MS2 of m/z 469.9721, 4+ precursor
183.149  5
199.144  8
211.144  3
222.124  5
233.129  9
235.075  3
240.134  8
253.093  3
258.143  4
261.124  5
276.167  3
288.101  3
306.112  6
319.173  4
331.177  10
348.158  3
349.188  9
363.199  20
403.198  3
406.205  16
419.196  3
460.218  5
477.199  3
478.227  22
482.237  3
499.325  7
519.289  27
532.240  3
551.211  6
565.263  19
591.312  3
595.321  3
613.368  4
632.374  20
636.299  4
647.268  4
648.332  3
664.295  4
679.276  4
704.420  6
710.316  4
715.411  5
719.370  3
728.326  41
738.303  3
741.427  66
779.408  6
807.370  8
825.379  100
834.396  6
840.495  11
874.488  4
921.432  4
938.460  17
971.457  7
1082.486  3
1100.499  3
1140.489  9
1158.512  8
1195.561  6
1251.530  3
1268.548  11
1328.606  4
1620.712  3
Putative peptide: QKYEDLEHDQLDSTR
ID confidence: high, 99%
Other candidates: none
Modifications: none; Formula: C78H121N23O31; Calculated monoisotopic mass: 1875.8599 Da; Precursor error: -0.3 ppm; Explained intensity: 22%; Residues the ladder does not order: Q1-K2, Y3-E4, T14-R15
Peak labels: 478.227 y4 | 363.199 y3 | 1268.548 b10-H2O | 1140.489 b9-H2O | 1158.512 b9 | 240.134 b2-NH3 | 971.457 y8 | 834.396 y7 | 460.218 y4-H2O | 647.268 b5-NH3 | 636.299 a5 | 664.295 b5 | 1328.606 y11 | 403.198 b3-NH3 | 276.167 y2 | 1082.486 y9-H2O | 591.312 y5 | 719.370 y6 | 1100.499 y9 | 532.240 b4-NH3 | 1620.712 y13

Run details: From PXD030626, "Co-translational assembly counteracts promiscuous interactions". This one is from Saccharomyces cerevisiae. Recorded for this sample: material: affinity pull-down eluate. Cleaved with trypsin. For these measurements the instrument was Orbitrap Fusion Lumos. Fragment m/z values are singly charged equivalents where a charge could be assigned, and as recorded otherwise.